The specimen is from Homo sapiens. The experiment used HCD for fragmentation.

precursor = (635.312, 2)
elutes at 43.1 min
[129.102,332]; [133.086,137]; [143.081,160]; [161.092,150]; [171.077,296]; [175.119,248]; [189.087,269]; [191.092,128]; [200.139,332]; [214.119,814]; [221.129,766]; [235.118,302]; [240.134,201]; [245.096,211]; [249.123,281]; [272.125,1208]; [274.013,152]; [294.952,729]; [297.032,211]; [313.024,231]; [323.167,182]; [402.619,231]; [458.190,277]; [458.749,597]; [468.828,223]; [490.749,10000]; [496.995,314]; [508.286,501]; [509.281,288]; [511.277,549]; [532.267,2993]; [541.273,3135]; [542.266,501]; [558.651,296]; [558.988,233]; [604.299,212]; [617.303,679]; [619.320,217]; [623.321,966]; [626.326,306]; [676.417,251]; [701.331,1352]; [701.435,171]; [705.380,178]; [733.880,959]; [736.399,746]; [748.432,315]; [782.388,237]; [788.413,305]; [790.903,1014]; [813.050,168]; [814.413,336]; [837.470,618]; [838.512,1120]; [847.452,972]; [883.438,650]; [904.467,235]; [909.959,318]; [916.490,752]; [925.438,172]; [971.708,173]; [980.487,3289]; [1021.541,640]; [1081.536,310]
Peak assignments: 161.092 is a2, 171.077 is b2-H2O, 175.119 is y1, 189.087 is b2, 245.096 is PM(ox) internal, 272.125 is b3-H2O, 458.749 is y8-CH4SO 2+, 490.749 is y8 2+, 508.286 is y4, 532.267 is y9-H2O 2+, 541.273 is y9 2+, 623.321 is y5, 736.399 is y6, 883.438 is y7, 916.490 is y8-CH4SO, 980.487 is y8, 1081.536 is y9
Possible identities:
1) TSTPM(ox)IDSFVR (0.99)
Modifications: oxidation on M5; Calculated monoisotopic mass: 1268.6071 Da; Bonds covered: 7 of 10; Precursor neutral mass: 1268.609 Da